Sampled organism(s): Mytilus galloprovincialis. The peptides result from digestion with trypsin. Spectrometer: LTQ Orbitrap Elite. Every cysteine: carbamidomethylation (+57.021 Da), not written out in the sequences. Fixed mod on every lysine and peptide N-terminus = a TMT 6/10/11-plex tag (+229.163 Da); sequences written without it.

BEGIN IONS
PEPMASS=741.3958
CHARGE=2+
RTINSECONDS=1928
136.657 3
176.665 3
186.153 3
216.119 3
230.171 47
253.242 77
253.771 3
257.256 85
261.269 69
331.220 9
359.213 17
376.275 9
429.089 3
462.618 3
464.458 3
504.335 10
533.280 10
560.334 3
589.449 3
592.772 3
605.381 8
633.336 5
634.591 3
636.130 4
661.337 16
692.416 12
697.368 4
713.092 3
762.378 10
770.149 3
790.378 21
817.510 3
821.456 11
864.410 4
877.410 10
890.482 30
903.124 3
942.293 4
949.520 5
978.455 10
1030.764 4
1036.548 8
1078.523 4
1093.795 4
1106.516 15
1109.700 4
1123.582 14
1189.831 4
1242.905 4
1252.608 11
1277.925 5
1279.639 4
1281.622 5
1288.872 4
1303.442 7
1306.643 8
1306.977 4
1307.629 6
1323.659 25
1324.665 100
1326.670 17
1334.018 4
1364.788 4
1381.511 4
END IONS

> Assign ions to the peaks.
y1 at 376.275 | y2 at 504.335 | y3 at 605.381 | y4 at 692.416 | y5 at 821.456 | y6 at 949.520 | y7 at 1036.548 | y8 at 1123.582 | b1 at 359.213 | b3 at 533.280 | b4 at 661.337 | b5 at 790.378 | b6 at 877.410 | b7 at 978.455 | b8 at 1106.516 | a1 at 331.220 | a5 at 762.378 | a8 at 1078.523 | intact tag at 230.171

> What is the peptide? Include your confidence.
ESSQESTQK (99%)

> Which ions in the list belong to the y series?
y1, y2, y3, y4, y5, y6, y7 and y8.